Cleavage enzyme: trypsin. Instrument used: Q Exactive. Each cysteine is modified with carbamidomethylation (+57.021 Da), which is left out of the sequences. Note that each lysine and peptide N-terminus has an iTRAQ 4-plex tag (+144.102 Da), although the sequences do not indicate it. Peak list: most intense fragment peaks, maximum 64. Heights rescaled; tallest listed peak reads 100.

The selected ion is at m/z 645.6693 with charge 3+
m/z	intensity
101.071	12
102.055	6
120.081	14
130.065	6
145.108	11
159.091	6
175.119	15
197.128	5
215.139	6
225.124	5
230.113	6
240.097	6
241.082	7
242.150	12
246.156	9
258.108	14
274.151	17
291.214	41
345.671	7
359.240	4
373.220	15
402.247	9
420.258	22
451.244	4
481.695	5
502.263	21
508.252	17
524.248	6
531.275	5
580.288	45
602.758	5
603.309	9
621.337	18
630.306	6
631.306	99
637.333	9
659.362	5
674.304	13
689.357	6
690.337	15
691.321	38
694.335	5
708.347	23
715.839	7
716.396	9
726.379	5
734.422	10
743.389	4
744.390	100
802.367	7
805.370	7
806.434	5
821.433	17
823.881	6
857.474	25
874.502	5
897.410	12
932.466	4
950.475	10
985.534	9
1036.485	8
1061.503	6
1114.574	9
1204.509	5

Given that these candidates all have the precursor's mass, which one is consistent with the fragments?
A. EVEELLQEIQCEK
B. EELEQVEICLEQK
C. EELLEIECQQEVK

EVEELLQEIQCEK (A).

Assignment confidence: 0.99
Matched peaks:
ion	m/z
Imm-Q	101.071
Imm-E	102.055
intact tag	145.108
internal-QE-CO	230.113
internal-QE-H2O	240.097
internal-LQ	242.150
a1	246.156
internal-QE	258.108
b1	274.151
y1	291.214
y4-H2O^2	345.671
b2	373.220
y2-H2O	402.247
y2	420.258
b3	502.263
y3	580.288
a4	603.309
b4	631.306
y4-H2O	690.337
y4-NH3	691.321
y4	708.347
a5	716.396
b5-H2O	726.379
b5	744.390
y5	821.433
b6	857.474
y6-H2O	932.466
y6	950.475
b7	985.534
y7-NH3	1061.503
b8	1114.574